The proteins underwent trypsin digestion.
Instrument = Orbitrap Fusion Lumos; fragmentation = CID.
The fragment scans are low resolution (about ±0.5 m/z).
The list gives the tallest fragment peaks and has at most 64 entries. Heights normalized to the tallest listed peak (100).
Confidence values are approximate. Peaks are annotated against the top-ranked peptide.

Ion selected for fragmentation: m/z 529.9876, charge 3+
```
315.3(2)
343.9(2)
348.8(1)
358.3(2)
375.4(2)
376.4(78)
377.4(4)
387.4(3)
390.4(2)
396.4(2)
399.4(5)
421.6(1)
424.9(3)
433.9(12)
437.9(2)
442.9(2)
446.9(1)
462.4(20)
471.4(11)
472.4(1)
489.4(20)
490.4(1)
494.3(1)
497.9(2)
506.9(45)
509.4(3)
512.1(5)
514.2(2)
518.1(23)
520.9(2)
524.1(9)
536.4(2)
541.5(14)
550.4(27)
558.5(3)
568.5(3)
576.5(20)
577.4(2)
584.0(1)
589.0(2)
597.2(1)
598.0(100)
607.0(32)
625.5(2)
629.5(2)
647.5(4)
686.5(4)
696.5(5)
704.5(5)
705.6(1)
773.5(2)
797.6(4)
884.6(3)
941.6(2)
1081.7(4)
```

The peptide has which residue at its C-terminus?
Lysine, i.e. K.

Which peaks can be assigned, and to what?
376.4 y1+ +K(tmt); 489.4 y2+ +L; 576.5 y3+ +S; 647.5 y4+ +A; 704.5 y5+ +G; 568.5 b3+ +(tmt)-QPL; 696.5 b5+ +GA; 797.6 b6+ +T; 399.4 b6++; 884.6 b7+ +S; 941.6 b8+ +G; 506.9 b9++ +A; 607.0 b11++ +SL; 629.5 y4-H2O+; 686.5 y5-H2O+; 387.4 y6-H2O++; 433.9 b7-H2O++; 462.4 b8-H2O++; 497.9 b9-H2O++; 1081.7 b10-H2O+; 541.5 b10-H2O++; 598.0 b11-H2O++; 471.4 b8++ or y2-H2O+; 550.4 b3-H2O+ or b10++; 524.1 precursor-H2O+++; 377.4 y1+ isotope; 490.4 y2+ isotope; 577.4 y3+ isotope; 705.6 y5+ isotope

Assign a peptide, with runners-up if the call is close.
(tmt)-QPLGATSGASLK(tmt) (99%)

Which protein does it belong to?
Nuclear receptor coactivator 5 (NCOA5, Q9HCD5), residues 389 to 400.

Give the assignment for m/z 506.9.
m/z 506.9 corresponds to b9++, i.e. the first 9 residues (QPLGATSGA), charge 2+.

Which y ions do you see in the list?
y1, y2, y3, y4 and y5.